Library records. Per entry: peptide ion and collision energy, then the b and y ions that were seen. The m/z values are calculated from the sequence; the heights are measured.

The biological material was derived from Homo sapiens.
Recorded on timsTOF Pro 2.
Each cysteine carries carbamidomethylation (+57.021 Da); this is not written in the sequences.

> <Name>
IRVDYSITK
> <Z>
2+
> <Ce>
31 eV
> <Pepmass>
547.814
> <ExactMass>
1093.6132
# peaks
248.1605 <31> = y2
270.1924 <24> = b2
361.2445 <29> = y3
369.2609 <18> = b3
484.2878 <23> = b4
611.3399 <13> = y5
647.3511 <18> = b5
726.3668 <4> = y6
734.3832 <100> = b6
825.4352 <30> = y7
847.4672 <22> = b7
948.5149 <17> = b8
981.5364 <10> = y8
//

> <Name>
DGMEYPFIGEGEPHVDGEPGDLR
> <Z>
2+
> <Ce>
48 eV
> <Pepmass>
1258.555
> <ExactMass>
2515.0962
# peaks
433.1388 <57> = b4
557.3042 <40> = y5
596.2021 <47> = b5
743.3682 <18> = y7
953.4073 <31> = b8
1139.4714 <37> = b10
1191.5753 <51> = y11
1325.5354 <29> = b12
1377.6393 <100> = y13
1563.7034 <16> = y15
//

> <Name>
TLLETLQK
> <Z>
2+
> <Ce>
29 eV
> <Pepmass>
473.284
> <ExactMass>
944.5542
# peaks
275.1714 <100> = y2
388.2554 <36> = y3
457.2657 <38> = b4
489.3031 <46> = y4
618.3457 <40> = y5
731.4298 <100> = y6
844.5139 <15> = y7
//

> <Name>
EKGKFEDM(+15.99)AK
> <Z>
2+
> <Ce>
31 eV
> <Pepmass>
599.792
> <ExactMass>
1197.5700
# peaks
258.1448 <53> = b2
365.1853 <13> = y3
480.2122 <48> = y4
590.3297 <12> = b5
609.2549 <100> = y5
756.3232 <22> = y6
941.4397 <13> = y8
//

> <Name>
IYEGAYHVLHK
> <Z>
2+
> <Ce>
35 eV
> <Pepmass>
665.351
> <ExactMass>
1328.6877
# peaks
277.1547 <100> = b2
284.1717 <80> = y2
406.1973 <68> = b3
496.3242 <50> = y4
633.3831 <55> = y5
796.4464 <23> = y6
924.5050 <50> = y8
933.4465 <66> = b8
1053.5476 <100> = y9
1216.6110 <32> = y10
//

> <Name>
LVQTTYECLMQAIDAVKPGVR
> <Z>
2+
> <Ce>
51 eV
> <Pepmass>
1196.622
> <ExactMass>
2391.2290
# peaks
428.2616 <100> = y4
442.2660 <17> = b4
556.3566 <12> = y5
706.3770 <13> = b6
726.4621 <78> = y7
954.5731 <27> = y9
995.4503 <49> = b8
1239.5748 <30> = b10
1284.7092 <29> = y12
1551.7545 <13> = b13
1557.8240 <30> = y14
1686.8666 <13> = y15
//

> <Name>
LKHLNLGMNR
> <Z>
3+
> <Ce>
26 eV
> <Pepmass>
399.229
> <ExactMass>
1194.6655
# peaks
420.2024 <100> = y3
477.2238 <31> = y4
477.7505 <56> = y8^2+
492.3293 <86> = b4
590.3079 <40> = y5
817.4349 <14> = y7
//

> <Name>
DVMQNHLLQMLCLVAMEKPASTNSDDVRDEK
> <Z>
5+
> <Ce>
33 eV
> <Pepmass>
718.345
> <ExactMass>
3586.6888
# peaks
482.2225 <44> = y8^2+
540.2687 <27> = b9^2+
547.2834 <9> = y4
605.7890 <8> = b10^2+
633.2839 <44> = y11^2+
646.3519 <35> = y5
717.3288 <45> = y13^2+
742.3464 <37> = b12^2+
761.3788 <23> = y6
781.3763 <74> = y14^2+
838.3876 <22> = b7
876.4058 <67> = y7
911.4178 <26> = y16^2+
946.9363 <46> = y17^2+
951.4717 <24> = b8
963.4378 <9> = y8
996.4706 <100> = y18^2+
1053.0126 <10> = y19^2+
1077.4807 <9> = y9
1079.5303 <8> = b9
1133.0280 <49> = y20^2+
1189.5699 <18> = y21^2+
1210.5707 <41> = b10
1256.1150 <8> = b22^2+
1265.5604 <63> = y11
1323.6548 <9> = b11
1336.5975 <35> = y12
1433.6503 <27> = y13
//

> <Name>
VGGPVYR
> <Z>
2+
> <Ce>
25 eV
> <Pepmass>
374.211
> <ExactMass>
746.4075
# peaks
311.1714 <26> = b4
338.1823 <26> = y2
437.2507 <48> = y3
534.3035 <20> = y4
573.3031 <5> = b6
591.3250 <21> = y5
648.3464 <100> = y6
//

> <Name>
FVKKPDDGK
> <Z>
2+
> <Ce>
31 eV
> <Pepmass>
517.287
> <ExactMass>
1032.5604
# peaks
319.1612 <29> = y3
434.1881 <37> = y4
503.3340 <43> = b4
531.2409 <67> = y5
659.3359 <100> = y6
787.4308 <85> = y7
887.4622 <60> = b8
//

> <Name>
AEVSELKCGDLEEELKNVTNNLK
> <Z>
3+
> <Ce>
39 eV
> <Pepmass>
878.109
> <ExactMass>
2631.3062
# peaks
201.0870 <53> = b2
260.1969 <45> = y2
300.1554 <33> = b3
374.2398 <9> = y3
387.1874 <77> = b4
465.7720 <97> = y8^2+
488.2827 <31> = y4
516.2300 <50> = b5
522.3140 <100> = y9^2+
545.2477 <36> = b10^2+
586.8353 <70> = y10^2+
589.3304 <69> = y5
601.7897 <61> = b11^2+
629.3141 <36> = b6
651.3566 <43> = y11^2+
666.3110 <27> = b12^2+
688.3988 <10> = y6
715.8779 <9> = y12^2+
730.8323 <19> = b13^2+
757.4091 <9> = b7
795.3536 <36> = b14^2+
802.4418 <50> = y7
829.9334 <53> = y14^2+
851.8956 <19> = b15^2+
858.4442 <40> = y15^2+
917.4397 <24> = b8
930.5367 <30> = y8
938.4595 <59> = y16^2+
972.9646 <40> = b17^2+
974.4612 <26> = b9
1002.5070 <29> = y17^2+
1022.4988 <55> = b18^2+
1043.6207 <38> = y9
1059.0490 <23> = y18^2+
1073.0226 <36> = b19^2+
1089.4882 <20> = b10
1123.5703 <27> = y19^2+
1167.0863 <44> = y20^2+
1172.6633 <30> = y10
1187.0656 <8> = b21^2+
1202.5721 <32> = b11
1216.6205 <10> = y21^2+
1243.6075 <40> = b22^2+
1301.7059 <39> = y11
1331.6147 <22> = b12
1460.6573 <26> = b13
1589.7000 <30> = b14
//

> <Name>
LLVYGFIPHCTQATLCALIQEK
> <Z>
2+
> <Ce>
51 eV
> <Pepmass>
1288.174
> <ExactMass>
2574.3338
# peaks
326.2438 <54> = b3
489.3072 <100> = b4
517.2980 <76> = y4
693.3970 <44> = b6
861.4499 <17> = y7
1040.5928 <14> = b9
1375.7250 <37> = y12
//

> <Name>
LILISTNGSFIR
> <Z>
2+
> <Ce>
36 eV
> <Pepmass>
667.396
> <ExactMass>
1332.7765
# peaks
227.1754 <66> = b2
340.2595 <100> = b3
522.3035 <11> = y4
579.3250 <15> = y5
693.3679 <60> = y6
794.4155 <76> = y7
881.4476 <59> = y8
994.5316 <86> = y9
1107.6157 <35> = y10
1220.6997 <58> = y11
//